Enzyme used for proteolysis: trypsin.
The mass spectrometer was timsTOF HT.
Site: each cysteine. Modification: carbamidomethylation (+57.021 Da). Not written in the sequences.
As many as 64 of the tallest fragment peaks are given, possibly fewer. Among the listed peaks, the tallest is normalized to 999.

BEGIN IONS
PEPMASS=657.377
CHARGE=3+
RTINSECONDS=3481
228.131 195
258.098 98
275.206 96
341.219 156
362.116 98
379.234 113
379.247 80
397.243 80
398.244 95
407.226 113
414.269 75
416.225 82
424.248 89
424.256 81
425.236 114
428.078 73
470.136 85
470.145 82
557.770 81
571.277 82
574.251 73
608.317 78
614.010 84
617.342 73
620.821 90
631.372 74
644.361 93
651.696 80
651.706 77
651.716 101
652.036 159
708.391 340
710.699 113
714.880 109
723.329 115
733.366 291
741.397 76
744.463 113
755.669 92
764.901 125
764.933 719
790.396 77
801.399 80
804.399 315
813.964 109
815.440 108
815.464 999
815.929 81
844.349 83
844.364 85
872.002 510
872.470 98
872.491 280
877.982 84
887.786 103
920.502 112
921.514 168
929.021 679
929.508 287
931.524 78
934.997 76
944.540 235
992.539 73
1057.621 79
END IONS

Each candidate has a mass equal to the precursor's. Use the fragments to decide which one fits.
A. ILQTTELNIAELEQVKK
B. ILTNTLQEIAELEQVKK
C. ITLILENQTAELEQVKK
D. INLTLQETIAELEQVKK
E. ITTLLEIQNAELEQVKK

The answer is D, INLTLQETIAELEQVKK. Ion types: b and y; matched: 7 for A, 8 for B, 6 for C, 13 for D and 6 for E.

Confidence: high
Matched peaks: 228.13 (b(2)) | 275.21 (y(2)) | 341.22 (b(3)) | 424.26 (b(4)-H2O) | 425.24 (b(4)-NH3) | 631.37 (y(5)) | 644.36 (y(11)²⁺) | 651.71 (precursor-NH3³⁺) | 652.04 (precursor-NH3³⁺ isotope) | 708.39 (y(12)²⁺) | 744.46 (y(6)) | 764.93 (y(13)²⁺) | 815.46 (y(14)²⁺) | 872.00 (y(15)²⁺) | 920.50 (y(16)-NH3²⁺) | 929.02 (y(16)²⁺) | 944.54 (y(8)) | 1057.62 (y(9))